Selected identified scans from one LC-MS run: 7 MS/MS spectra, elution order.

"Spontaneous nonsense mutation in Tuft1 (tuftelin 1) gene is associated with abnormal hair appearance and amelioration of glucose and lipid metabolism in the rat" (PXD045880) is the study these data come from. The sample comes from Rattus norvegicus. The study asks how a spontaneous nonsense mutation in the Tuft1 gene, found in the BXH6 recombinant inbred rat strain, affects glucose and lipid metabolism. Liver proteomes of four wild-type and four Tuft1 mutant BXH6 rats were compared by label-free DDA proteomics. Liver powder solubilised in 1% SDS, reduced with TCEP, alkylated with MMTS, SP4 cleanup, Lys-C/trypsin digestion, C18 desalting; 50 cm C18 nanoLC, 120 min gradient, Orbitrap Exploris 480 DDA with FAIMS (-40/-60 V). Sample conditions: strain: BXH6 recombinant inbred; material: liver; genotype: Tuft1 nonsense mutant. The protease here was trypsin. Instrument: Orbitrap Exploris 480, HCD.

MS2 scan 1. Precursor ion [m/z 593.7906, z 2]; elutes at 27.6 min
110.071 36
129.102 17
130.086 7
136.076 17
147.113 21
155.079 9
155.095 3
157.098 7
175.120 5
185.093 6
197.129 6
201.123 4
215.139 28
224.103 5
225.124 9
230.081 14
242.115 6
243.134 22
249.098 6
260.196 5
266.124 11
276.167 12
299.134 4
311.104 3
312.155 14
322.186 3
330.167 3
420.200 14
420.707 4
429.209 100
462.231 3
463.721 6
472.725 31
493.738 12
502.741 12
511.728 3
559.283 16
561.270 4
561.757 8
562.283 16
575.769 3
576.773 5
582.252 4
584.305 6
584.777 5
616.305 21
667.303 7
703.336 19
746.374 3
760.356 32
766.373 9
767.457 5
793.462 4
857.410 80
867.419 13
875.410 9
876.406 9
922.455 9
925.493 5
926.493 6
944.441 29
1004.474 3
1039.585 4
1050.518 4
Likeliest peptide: ELSPGSGPGETR - 99%
Molecular formula: C48H79N15O20 | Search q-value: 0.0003 | Protein's organism: Rattus norvegicus
Interpreted peaks: {"157.098": "internal SP-CO", "175.120": "y1", "185.093": "internal SP", "201.123": "internal LS", "215.139": "a2", "224.103": "internal SPG-H2O", "225.124": "b2-H2O", "242.115": "internal SPG", "243.134": "b2", "276.167": "y2", "299.134": "internal PGSG", "312.155": "b3-H2O", "330.167": "b3", "420.200": "y9-H2O²⁺", "429.209": "y9²⁺", "462.231": "y4", "463.721": "y10-H2O²⁺", "472.725": "y10²⁺", "559.283": "y5", "584.777": "precursor-H2O²⁺", "616.305": "y6", "703.336": "y7", "760.356": "y8", "857.410": "y9", "944.441": "y10"}

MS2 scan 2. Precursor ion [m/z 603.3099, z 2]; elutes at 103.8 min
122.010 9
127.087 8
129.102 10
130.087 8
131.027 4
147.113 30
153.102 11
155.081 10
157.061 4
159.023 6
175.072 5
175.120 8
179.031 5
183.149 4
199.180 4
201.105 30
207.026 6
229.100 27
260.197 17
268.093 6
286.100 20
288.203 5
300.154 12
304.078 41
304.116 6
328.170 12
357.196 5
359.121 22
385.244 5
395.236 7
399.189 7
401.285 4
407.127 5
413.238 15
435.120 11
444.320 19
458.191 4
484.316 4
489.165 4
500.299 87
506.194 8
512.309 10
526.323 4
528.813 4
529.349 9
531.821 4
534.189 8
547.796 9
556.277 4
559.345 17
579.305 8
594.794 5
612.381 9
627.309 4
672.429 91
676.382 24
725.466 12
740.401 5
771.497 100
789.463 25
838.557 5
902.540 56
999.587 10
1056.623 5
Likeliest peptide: C(mmts)GPMVLDALIK - 99%
Molecular formula: C52H92N12O14S3 | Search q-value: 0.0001
Interpreted peaks: {"122.010": "a1", "127.087": "internal GP-CO", "129.102": "y1-H2O", "130.087": "y1-NH3", "147.113": "y1", "155.081": "internal GP", "179.031": "a2", "201.105": "internal PM-CO", "207.026": "b2", "229.100": "internal PM", "260.197": "y2", "300.154": "internal LDA", "304.078": "b3", "328.170": "internal PMV", "407.127": "a4", "413.238": "internal LDAL", "435.120": "b4", "444.320": "y4", "500.299": "y9²⁺", "506.194": "a5", "528.813": "y10²⁺", "534.189": "b5", "556.277": "internal PMVLD", "559.345": "y5", "594.794": "precursor-NH3²⁺", "672.429": "y6", "771.497": "y7", "902.540": "y8", "999.587": "y9", "1056.623": "y10"}

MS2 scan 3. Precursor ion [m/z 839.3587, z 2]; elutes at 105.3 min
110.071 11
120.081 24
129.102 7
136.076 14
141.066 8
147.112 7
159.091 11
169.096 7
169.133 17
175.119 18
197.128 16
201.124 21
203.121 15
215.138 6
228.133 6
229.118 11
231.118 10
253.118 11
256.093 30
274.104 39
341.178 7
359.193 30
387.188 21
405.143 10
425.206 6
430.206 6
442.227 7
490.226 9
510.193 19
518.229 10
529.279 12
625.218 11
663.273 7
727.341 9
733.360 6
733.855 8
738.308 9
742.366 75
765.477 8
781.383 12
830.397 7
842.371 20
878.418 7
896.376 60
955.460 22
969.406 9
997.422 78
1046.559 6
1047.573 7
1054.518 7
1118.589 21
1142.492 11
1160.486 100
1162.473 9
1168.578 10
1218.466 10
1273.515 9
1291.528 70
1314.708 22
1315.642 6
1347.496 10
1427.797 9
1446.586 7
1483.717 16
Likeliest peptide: GTDIMYTGTLDC(mmts)WR - 99%
Molecular formula: C71H108N18O23S3 | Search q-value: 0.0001
Interpreted peaks: {"136.076": "immonium Y", "141.066": "b2-H2O", "159.091": "immonium W", "175.119": "y1", "197.128": "internal TL-H2O", "201.124": "internal DI-CO", "215.138": "internal TL", "229.118": "internal DI", "256.093": "b3-H2O", "274.104": "b3", "359.193": "a4", "387.188": "b4", "510.193": "y3", "518.229": "b5", "625.218": "y4", "738.308": "y5", "896.376": "y7", "997.422": "y8", "1160.486": "y9", "1273.515": "y10-H2O", "1291.528": "y10"}

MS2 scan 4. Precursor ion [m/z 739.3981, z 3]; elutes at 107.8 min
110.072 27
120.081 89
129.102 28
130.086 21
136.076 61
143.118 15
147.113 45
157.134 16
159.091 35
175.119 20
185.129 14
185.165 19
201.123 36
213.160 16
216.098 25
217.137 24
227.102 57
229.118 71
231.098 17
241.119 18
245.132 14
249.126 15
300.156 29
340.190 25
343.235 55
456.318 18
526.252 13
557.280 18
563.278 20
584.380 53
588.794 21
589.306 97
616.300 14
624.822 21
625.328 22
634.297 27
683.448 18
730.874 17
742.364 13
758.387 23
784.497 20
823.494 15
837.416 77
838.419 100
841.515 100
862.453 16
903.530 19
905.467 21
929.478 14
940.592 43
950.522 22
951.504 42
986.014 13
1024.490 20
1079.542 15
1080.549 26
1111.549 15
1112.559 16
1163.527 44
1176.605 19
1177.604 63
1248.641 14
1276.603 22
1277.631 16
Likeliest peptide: GSGFWVAESGGQIVGTVGALPVK - 90%
Molecular formula: C101H158N26O30 | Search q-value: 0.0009 | Protein's organism: Rattus norvegicus
Interpreted peaks: {"120.081": "immonium F", "129.102": "y1-H2O", "130.086": "y1-NH3", "147.113": "y1", "159.091": "immonium W", "300.156": "internal VAE", "343.235": "y3", "456.318": "y4", "584.380": "y6", "616.300": "b6-H2O", "634.297": "b6", "683.448": "y7", "784.497": "y8", "841.515": "y9", "940.592": "y10", "1163.527": "b12", "1276.603": "b13"}

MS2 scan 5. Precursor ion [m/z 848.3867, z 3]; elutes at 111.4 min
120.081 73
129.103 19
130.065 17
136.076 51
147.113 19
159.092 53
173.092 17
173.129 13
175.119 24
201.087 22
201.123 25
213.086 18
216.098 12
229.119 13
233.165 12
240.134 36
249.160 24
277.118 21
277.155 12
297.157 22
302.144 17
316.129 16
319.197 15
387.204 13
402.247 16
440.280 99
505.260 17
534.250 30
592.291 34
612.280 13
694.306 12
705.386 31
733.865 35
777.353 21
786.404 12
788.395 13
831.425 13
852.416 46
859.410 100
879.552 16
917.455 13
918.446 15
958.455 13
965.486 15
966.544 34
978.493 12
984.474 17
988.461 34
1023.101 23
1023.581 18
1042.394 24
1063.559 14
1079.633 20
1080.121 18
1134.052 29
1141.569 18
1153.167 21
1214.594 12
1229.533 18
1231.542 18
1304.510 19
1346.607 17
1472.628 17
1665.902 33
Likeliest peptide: AETSDVANAVLDGADC(mmts)IM(ox)LSGETAK - 90%
Molecular formula: C102H171N27O42S3 | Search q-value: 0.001 | Protein's organism: Rattus norvegicus
Interpreted peaks: {"129.103": "y1-H2O", "147.113": "y1", "173.092": "a2", "201.087": "b2", "201.123": "y2-NH3", "319.197": "y3", "505.260": "y5", "592.291": "y6", "705.386": "y7", "852.416": "y8", "958.455": "b10", "965.486": "y9", "1229.533": "y11", "1472.628": "y14"}

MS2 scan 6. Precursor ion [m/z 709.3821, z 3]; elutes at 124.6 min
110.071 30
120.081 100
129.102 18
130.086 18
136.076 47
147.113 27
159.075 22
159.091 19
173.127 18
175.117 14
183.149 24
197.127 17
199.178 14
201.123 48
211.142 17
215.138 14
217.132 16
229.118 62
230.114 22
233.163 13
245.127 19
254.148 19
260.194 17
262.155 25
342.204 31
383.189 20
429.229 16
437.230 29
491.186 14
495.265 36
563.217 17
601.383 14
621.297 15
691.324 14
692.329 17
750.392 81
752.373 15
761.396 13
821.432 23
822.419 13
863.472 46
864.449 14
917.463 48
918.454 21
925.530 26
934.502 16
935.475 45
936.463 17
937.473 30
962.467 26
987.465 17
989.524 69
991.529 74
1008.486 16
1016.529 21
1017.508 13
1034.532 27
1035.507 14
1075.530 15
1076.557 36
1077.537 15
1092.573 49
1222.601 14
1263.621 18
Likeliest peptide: IWHPNISSVTGAIC(mmts)LDILK - 99%
Molecular formula: C96H156N24O26S2 | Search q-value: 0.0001 | Protein's organism: Rattus norvegicus
Interpreted peaks: {"110.071": "immonium H", "129.102": "y1-H2O", "130.086": "y1-NH3", "147.113": "y1", "159.091": "immonium W", "230.114": "internal TGA", "260.194": "y2", "342.204": "internal LDI", "437.230": "b3", "601.383": "y5", "750.392": "y6", "761.396": "b6", "863.472": "y7", "917.463": "b8-H2O", "918.454": "b8-NH3", "934.502": "y8", "935.475": "b8", "991.529": "y9", "1016.529": "b9-H2O", "1017.508": "b9-NH3", "1034.532": "b9", "1092.573": "y10"}

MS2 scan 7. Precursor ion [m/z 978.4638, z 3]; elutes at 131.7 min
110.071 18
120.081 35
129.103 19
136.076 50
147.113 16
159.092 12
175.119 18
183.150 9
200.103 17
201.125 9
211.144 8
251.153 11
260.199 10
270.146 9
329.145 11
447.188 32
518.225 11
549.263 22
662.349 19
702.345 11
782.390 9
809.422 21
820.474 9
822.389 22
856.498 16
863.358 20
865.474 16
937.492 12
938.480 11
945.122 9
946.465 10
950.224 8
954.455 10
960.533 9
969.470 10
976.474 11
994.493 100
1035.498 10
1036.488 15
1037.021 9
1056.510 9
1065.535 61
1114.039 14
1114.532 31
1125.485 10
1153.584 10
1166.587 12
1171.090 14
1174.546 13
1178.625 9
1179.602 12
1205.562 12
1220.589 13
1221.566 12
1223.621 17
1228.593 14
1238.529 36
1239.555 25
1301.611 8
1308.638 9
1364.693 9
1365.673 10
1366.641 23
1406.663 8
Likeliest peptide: GQGVYLGM(ox)PGC(mmts)LPAYDALAGQFIEASSR - 90%
Molecular formula: C128H197N33O40S3 | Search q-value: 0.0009 | Protein's organism: Rattus norvegicus
Interpreted peaks: {"120.081": "immonium F", "136.076": "immonium Y", "175.119": "y1", "183.150": "internal LP-CO", "211.144": "internal LP", "447.188": "internal PAYD", "518.225": "internal PAYDA", "549.263": "y5", "662.349": "y6", "809.422": "y7", "822.389": "b8", "937.492": "y8", "976.474": "b10", "994.493": "y9", "1056.510": "y20²⁺", "1065.535": "y10", "1174.546": "b12-CH4SO", "1178.625": "y11", "1238.529": "b12", "1364.693": "y13", "1365.673": "y26-H2O²⁺", "1406.663": "b14"}